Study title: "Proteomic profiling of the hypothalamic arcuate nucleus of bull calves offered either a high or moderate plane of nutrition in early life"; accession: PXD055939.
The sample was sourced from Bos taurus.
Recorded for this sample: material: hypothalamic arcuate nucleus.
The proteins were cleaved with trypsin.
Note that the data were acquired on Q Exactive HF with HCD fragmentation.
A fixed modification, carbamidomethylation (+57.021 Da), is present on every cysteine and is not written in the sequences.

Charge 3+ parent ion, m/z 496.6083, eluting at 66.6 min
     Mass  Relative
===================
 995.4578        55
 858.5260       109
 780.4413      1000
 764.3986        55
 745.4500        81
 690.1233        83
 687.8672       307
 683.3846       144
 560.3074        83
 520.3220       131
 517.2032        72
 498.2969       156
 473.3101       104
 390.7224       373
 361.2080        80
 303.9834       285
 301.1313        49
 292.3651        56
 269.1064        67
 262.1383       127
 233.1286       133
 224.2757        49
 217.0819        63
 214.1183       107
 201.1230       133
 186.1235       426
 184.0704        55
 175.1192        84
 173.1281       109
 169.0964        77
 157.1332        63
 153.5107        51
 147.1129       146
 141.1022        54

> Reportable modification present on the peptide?
No, nothing to report.

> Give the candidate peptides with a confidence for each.
ISEYHLTALVVDK
Reliability: almost certain

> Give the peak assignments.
{"y1": 147.1129, "a2": 173.1281, "b2": 201.1230, "y2": 262.1383, "y3": 361.2080, "y9 2+": 498.2969, "SEYH internal": 517.2032, "y12 2+": 687.8672, "y7": 745.4500, "y8": 858.5260}

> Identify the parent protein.
Cadherin-5 (CDH5, Q6URK6), residues 111 to 123.

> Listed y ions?
y1, y2, y3, y7, y8, y9 and y12.